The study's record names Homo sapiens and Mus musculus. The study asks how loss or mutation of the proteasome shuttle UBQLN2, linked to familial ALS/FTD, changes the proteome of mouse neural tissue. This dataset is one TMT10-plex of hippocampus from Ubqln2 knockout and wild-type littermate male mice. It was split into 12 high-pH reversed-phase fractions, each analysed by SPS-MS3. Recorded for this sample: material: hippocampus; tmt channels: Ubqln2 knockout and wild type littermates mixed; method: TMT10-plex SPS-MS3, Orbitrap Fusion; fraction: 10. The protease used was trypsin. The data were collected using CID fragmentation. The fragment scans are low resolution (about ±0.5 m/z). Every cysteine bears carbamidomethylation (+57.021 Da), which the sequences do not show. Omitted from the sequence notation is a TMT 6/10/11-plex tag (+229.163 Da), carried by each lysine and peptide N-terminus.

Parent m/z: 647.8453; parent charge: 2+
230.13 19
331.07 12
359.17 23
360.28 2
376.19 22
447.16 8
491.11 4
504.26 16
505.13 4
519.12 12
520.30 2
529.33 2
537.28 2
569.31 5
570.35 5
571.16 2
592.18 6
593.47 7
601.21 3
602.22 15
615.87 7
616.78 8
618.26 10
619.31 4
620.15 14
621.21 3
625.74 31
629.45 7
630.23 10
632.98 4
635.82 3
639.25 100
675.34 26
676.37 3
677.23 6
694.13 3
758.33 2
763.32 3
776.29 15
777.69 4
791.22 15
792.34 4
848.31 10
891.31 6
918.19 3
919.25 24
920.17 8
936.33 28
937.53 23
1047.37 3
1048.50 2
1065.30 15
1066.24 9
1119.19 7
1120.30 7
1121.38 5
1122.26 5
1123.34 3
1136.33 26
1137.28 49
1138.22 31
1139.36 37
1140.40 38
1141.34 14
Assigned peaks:
a1+: 331.07
b1+ or y1-NH3+: 359.17
y1+: 376.19
y2+: 447.16
a2+: 491.11
y3+: 504.26
y3+ isotope: 505.13
b2+: 519.12
b2+ isotope: 520.30
a3+: 592.18
y4-NH3+: 601.21
b3-H2O+: 602.22
y4+: 618.26
y4+ isotope: 619.31
b3+: 620.15
b3+ isotope: 621.21
y5+: 675.34
y5+ isotope: 676.37
b4+: 677.23
y6-H2O+: 758.33
a5+: 763.32
y6+: 776.29
b5+: 791.22
b5+ isotope: 792.34
b6+: 848.31
a7+: 891.31
b7+: 919.25
b7+ isotope: 920.17
y7+: 936.33
Candidate: ECTGNGAK - near certain, 99%
Theoretical neutral mass: 1293.6753 Da
Backbone bonds with an ion: 7 of 7
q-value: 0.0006
Precursor neutral mass: 1293.676 Da